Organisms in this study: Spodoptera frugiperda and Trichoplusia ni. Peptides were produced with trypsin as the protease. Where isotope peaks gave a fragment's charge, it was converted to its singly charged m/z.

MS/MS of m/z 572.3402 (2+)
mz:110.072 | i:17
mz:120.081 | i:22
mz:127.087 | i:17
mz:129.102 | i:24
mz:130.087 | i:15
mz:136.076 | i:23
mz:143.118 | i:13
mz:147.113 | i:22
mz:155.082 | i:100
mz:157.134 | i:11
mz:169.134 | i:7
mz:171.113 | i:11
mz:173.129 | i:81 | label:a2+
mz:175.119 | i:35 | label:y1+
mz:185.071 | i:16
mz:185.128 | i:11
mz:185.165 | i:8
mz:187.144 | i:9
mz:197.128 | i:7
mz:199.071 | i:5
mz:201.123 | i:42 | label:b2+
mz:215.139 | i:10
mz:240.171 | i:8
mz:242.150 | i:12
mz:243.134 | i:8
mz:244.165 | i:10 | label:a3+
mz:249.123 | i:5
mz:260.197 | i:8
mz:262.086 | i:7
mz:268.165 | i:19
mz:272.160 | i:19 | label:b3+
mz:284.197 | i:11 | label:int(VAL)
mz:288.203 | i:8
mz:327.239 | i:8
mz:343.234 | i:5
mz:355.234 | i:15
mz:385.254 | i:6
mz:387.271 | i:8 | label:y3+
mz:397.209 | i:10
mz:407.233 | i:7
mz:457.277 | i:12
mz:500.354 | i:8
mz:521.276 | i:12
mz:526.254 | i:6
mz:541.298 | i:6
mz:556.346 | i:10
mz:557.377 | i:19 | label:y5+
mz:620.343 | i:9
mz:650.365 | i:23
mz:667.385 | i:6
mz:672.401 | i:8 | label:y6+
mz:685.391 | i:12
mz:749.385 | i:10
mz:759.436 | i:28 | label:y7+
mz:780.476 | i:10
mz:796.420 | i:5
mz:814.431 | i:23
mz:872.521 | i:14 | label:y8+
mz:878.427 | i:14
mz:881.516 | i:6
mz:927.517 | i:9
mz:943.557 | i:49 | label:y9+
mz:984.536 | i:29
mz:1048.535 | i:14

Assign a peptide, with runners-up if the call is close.
* TVALSDVALVR - 99%

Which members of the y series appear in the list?
y1, y3, y5, y6, y7, y8 and y9.

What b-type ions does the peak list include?
b2 and b3.

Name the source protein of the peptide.
Eukaryotic translation initiation factor 3 subunit A (LOC118274470, A0A9R0DT39, Spodoptera frugiperda), residues 428 to 438 (shared; other genes: 2).

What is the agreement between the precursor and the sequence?
The calculated m/z is 572.3402, so the error is -0.1 ppm.